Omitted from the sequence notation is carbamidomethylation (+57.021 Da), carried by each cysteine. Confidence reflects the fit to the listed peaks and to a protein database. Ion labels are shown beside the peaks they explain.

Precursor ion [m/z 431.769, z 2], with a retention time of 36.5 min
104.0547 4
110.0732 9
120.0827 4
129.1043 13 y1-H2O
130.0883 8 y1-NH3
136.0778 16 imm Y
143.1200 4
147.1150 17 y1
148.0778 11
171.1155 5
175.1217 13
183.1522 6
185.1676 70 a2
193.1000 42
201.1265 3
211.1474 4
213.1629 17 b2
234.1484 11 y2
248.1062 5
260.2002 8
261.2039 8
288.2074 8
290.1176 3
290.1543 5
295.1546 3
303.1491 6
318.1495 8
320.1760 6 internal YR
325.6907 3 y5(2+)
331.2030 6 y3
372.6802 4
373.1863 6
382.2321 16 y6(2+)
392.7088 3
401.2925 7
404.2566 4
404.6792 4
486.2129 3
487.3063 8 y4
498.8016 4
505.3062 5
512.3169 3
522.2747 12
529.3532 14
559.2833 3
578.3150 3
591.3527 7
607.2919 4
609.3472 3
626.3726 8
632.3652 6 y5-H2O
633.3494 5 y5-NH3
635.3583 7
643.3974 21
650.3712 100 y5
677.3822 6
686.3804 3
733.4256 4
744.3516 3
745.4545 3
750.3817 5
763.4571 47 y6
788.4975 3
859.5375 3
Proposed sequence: VLYRPSK
Chance of being right: 99%
Calculated monoisotopic mass: 861.5072 Da | Bonds covered: 6 of 6 | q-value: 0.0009 | Species: Brochothrix thermosphacta | Precursor neutral mass: 861.523 Da | Cleavage: one end was not made by the enzyme

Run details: Recorded for this sample: material: bacterial cells; medium: meat simulation medium; time: exponential growth phase. Digestion protease: trypsin. Spectra were acquired by HCD fragmentation; the instrument was Q Exactive HF-X.